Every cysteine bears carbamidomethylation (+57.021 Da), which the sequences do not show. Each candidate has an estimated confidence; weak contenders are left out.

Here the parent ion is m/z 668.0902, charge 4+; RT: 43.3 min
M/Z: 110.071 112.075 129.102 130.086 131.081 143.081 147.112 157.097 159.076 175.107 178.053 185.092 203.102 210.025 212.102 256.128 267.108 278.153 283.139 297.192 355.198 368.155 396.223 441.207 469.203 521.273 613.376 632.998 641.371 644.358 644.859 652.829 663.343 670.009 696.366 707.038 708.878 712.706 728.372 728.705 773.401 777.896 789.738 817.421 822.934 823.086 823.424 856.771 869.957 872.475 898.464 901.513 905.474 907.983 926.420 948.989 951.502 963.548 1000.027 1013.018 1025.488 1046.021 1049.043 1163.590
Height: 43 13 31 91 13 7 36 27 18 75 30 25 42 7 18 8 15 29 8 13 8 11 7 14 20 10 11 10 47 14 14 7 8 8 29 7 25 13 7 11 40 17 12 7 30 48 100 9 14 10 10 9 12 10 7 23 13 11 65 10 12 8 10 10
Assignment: TTTTEHPSAVVEETERPGIIGSVMK
Confidence in the match: 99%
Modifications: none | Elemental formula: C113H189N31O41S | Precursor mass error: -2.3 ppm | Matched intensity: 68% | Protein: BnaCnng32920D protein (BnaCnng32920D, A0A078J5N2) | Position in protein: 44-68
Fragment matches:
| m/z | ion |
|---|---|
| 110.071 | immonium H |
| 129.102 | y(1)-H2O |
| 130.086 | y(1)-NH3 |
| 131.081 | int. SA-CO |
| 147.112 | y(1) |
| 159.076 | int. SA |
| 175.107 | a(2) |
| 185.092 | b(2)-H2O |
| 203.102 | b(2) |
| 256.128 | int. PSA |
| 267.108 | int. EH |
| 278.153 | y(2) |
| 355.198 | int. PSAV |
| 368.155 | int. TEH |
| 396.223 | y(11)+++ |
| 469.203 | int. TTEH |
| 521.273 | y(5) |
| 644.358 | y(12)++ |
| 644.859 | y(12)++ isotope |
| 708.878 | y(13)++ |
| 712.706 | y(20)+++ |
| 773.401 | y(14)++ |
| 822.934 | y(15)++ |
| 823.086 | y(23)+++ |
| 823.424 | y(23)+++ isotope |
| 856.771 | y(24)+++ |
| 872.475 | y(16)++ |
| 901.513 | y(9) |
| 907.983 | y(17)++ |
| 926.420 | b(9) |
| 951.502 | y(18)++ |
| 1000.027 | y(19)++ |
| 1025.488 | b(10) |

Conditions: Sample details: organism: Brassica napus; material: rapeseed protein isolate; extract: alkaline extraction, acid precipitation, soluble at pH 7.2, ultrafiltration 3 kDa. Enzymatic digestion was performed using trypsin. Which instrument and fragmentation? Orbitrap Exploris 480 and HCD.